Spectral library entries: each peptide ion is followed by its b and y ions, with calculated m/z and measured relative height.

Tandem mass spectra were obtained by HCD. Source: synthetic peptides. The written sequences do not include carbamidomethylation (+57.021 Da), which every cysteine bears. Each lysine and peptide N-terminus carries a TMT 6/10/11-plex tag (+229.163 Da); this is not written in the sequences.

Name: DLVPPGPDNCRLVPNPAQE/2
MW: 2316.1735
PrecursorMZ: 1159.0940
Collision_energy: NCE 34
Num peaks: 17
276.119 3 y2
345.197 53 b1
444.209 12 y4
458.281 100 b2
557.350 87 b3
654.402 3 b4
655.305 7 y6
725.869 1 b11²⁺
831.945 1 b13²⁺
832.396 3 y15²⁺
880.923 21 y16²⁺
937.493 1 b15²⁺
1297.632 9 y11
1509.711 2 y13
1566.733 7 y14
1663.786 6 y15
1760.839 20 y16

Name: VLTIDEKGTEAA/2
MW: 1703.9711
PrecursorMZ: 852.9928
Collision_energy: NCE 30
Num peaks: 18
329.239 100 b1
442.323 56 b2
543.370 36 b3
629.395 28 b7²⁺
656.454 17 b4
657.905 12 b8²⁺
708.429 20 b9²⁺
771.481 63 b5
772.950 91 b10²⁺
805.462 23 y6
808.469 56 b11²⁺
900.524 14 b6
934.504 50 y7
1049.531 20 y8
1162.615 10 y9
1257.782 1 b7
1263.663 20 y10
1376.747 24 y11

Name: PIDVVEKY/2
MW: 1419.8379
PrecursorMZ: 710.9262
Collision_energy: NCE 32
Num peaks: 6
539.339 20 y2
555.334 100 b3
654.402 20 b4
668.382 20 y3
866.518 40 y5
882.513 20 b6

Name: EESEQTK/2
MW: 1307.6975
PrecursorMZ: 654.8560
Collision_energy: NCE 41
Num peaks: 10
359.213 97 b1
376.276 100 y1
477.323 52 y2
488.255 81 b2
575.287 41 b3
605.382 46 y3
704.330 73 b4
821.457 34 y5
832.389 96 b5
950.499 42 y6

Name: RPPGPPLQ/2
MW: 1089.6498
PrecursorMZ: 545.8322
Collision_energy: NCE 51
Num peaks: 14
147.076 36 y1
260.160 15 y2
319.203 67 b4²⁺
357.213 24 y3
367.729 100 b5²⁺
386.271 45 b1
416.256 39 b6²⁺
454.266 81 y4
483.324 7 b2
511.287 9 y5
580.377 12 b3
608.340 16 y6
637.398 62 b4
705.393 57 y7

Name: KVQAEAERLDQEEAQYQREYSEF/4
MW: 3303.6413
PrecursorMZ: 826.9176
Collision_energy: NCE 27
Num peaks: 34
166.086 12 y1
294.218 4 b1²⁺
295.129 2 y2
343.752 6 b2²⁺
382.161 2 y3
407.781 7 b3²⁺
443.300 2 b4²⁺
457.610 3 b8³⁺
507.821 5 b5²⁺
533.647 100 b10³⁺
543.340 1 b6²⁺
545.224 1 y4
576.333 3 b11³⁺
607.861 3 b7²⁺
619.347 11 b12³⁺
662.362 19 b13³⁺
686.041 9 b14³⁺
728.727 16 b15³⁺
783.081 4 b16³⁺
799.967 3 b10²⁺
830.368 2 y6
877.801 1 b18³⁺
920.815 2 b19³⁺
958.427 2 y7
975.170 5 b20³⁺
993.039 2 b13²⁺
1004.181 4 b21³⁺
1028.557 2 b14²⁺
1047.195 10 b22³⁺
1092.587 2 b15²⁺
1121.490 3 y8
1246.054 1 y20²⁺
1249.548 1 y9
1320.585 2 y10

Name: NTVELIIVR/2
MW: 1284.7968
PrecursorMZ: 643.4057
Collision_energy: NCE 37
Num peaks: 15
175.119 85 y1
274.187 10 y2
344.213 25 b1
387.271 8 y3
445.261 20 b2
544.329 22 b3
613.440 31 y5
673.372 79 b4
742.482 14 y6
786.456 100 b5
841.551 15 y7
899.540 71 b6
942.598 23 y8
1012.624 25 b7
1111.692 11 b8

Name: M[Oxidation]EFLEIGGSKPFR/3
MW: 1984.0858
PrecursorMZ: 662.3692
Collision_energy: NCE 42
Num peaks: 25
175.119 100 y1
322.187 5 y2
377.206 9 b1
388.753 11 y4²⁺
419.240 75 y3
432.269 5 y5²⁺
460.779 11 y6²⁺
489.290 31 y7²⁺
506.248 24 b2
545.832 88 y8²⁺
610.353 17 y9²⁺
653.317 19 b3
666.896 16 y10²⁺
740.430 28 y11²⁺
766.401 13 b4
776.498 5 y4
804.951 21 y12²⁺
832.460 35 b11²⁺
863.530 6 y5
895.443 9 b5
920.552 12 y6
977.573 70 y7
1090.657 34 y8
1219.700 25 y9
1332.784 12 y10